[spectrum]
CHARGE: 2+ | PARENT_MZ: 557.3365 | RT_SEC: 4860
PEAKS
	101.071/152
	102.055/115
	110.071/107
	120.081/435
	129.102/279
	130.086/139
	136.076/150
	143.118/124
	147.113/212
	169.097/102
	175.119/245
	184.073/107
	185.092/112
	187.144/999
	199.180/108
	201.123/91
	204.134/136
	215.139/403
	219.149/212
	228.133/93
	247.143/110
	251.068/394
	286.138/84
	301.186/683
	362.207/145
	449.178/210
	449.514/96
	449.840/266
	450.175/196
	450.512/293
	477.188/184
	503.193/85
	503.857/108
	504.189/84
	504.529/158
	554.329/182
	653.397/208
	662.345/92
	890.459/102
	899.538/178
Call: TIFVVGPVPGK
Probability correct: 0.99
Modified residues: none; Molecular formula: C54H88N12O13; Theoretical neutral mass: 1112.6594 Da; Cleavages seen: 7 of 10
Peak identities: 120.081 -> imm(F), 129.102 -> y1-H2O, 130.086 -> y1-NH3, 147.113 -> y1, 187.144 -> a2, 204.134 -> y2, 215.139 -> b2, 219.149 -> int. FV-CO, 247.143 -> int. FV, 301.186 -> y3, 362.207 -> b3, 554.329 -> y6, 653.397 -> y7, 899.538 -> y9

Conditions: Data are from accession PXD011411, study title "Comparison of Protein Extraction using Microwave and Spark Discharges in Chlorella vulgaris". The material is from Chlorella vulgaris. The protease used was trypsin. The measurements used Q Exactive as the mass spectrometer and HCD for fragmentation.